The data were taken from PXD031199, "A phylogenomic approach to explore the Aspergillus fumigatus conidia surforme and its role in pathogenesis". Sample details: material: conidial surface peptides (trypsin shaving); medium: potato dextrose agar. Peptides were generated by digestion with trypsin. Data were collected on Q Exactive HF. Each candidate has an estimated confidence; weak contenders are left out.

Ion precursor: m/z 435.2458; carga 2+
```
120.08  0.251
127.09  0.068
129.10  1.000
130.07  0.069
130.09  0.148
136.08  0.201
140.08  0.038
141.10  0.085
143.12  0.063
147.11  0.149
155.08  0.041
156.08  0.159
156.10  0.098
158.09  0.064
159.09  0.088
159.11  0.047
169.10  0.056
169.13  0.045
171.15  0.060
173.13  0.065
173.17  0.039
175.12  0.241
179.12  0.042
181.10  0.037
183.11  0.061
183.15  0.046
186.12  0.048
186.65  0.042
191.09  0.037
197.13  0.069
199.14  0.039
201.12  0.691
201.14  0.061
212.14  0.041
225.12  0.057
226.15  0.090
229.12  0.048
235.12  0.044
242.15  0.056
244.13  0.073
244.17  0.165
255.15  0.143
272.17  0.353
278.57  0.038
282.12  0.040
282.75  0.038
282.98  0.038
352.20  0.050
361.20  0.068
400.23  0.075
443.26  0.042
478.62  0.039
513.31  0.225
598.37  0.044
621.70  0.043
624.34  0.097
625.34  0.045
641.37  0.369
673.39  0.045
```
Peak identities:
mz,ion
175.12,y1
272.17,y2
400.23,y3
513.31,y4
641.37,y5
229.12,b2
158.09,y1-NH3
255.15,y2-NH3
624.34,y5-NH3
201.12,a2
Best candidate: DIQLQPR (prob. 95%)
Bonds covered: 5 of 6 | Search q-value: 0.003 | Order not shown by the fragments: D1-I2